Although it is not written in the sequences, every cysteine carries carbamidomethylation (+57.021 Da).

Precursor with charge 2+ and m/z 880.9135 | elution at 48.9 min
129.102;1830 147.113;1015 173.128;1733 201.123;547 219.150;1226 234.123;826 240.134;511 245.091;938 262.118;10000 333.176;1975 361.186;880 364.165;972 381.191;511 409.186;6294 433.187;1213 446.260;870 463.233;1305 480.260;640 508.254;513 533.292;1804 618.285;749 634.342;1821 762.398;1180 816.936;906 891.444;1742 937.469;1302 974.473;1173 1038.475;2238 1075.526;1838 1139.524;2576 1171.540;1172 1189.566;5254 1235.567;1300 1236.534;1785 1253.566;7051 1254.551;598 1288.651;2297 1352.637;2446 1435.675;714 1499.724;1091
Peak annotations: 147.113 (y1 +K), 333.176 (y3 +AD), 446.260 (y4 +L), 533.292 (y5 +S), 634.342 (y6 +T), 762.398 (y7 +Q), 891.444 (y8 +E), 1038.475 (y9 +M[Oxidation]), 1139.524 (y10 +T), 1253.566 (y11 +N), 1352.637 (y12 +V), 262.118 (b2 +FN), 409.186 (b3 +F), 508.254 (b4 +V), 129.102 (y1-H2O), 974.473 (y9-CH4SO), 1075.526 (y10-CH4SO), 1189.566 (y11-CH4SO), 1236.534 (y11-NH3), 618.285 (y11-H2O++), 245.091 (b2-NH3), 1435.675 (b13-CH4SO), 234.123 (a2), 381.191 (a3), 480.260 (a4), 173.128 (internal-SL-CO), 201.123 (internal-SL), 361.186 (internal-NFV)
Hits: {"FNFVNTM[Oxidation]EQTSLADK": "99%"}
Backbone bonds with an ion: 12 of 14 | Source protein: Uncharacterized protein (SMACR_07028, A0A8S8ZYH4) | Species: Sordaria macrospora | Precursor neutral mass: 1759.812 Da | Residues the ladder does not order: F1-N2, A13-D14

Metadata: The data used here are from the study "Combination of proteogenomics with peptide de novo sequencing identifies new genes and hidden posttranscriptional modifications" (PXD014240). Organism(s): Sordaria macrospora. Sample details: strain: R19027 (wild type); genotype: wild type; genome: PRJNA391581; material: mycelium; time: 7 days; medium: BMM liquid medium; method: trypsin digestion, pH 8. Peptides were generated by digestion with trypsin.